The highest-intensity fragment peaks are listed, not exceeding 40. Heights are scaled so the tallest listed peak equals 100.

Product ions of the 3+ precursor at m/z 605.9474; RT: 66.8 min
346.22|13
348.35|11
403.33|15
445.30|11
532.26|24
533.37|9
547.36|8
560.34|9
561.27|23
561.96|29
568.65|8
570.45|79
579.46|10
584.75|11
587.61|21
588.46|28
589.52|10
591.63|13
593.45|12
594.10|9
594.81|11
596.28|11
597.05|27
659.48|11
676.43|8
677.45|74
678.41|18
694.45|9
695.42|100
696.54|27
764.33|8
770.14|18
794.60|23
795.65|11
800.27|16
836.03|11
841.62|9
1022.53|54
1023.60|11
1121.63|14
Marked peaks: 695.42 = y6, 570.45 = y10²⁺, 677.45 = b6, 1022.53 = b9, 696.54 = y6 M+1, 532.26 = y5, 794.60 = y7, 561.27 = b10²⁺ or y10-H2O²⁺, 800.27 = b14²⁺, 403.33 = y4, 1121.63 = b10, 659.48 = b6-H2O, 795.65 = y7 M+1, 1023.60 = b9 M+1, 348.35 = y6²⁺, 533.37 = y5 M+1, 547.36 = b5-NH3
Candidate peptides:
1) YDVEGISEEVYENAAK	0.90
PTMs: none | Calculated monoisotopic mass: 1814.8210 Da | Error: -0.4 ppm | Bonds covered: 6 of 15 | Observed mass: 1814.820 Da

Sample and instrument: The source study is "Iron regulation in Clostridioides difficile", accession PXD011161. Species sampled: Clostridioides difficile 050-P50-2011. Sample conditions: material: cells (cytoplasmic proteome); genotype: wild type; treatment: high iron; dose: 15 µM iron; time: exponential growth phase; medium: Clostridium difficile minimal medium (CDMM). Digestion protease: trypsin. Peptides were fragmented with CID and the spectra were recorded on LTQ Orbitrap Elite. Expect fragment mass errors of up to 0.5 m/z.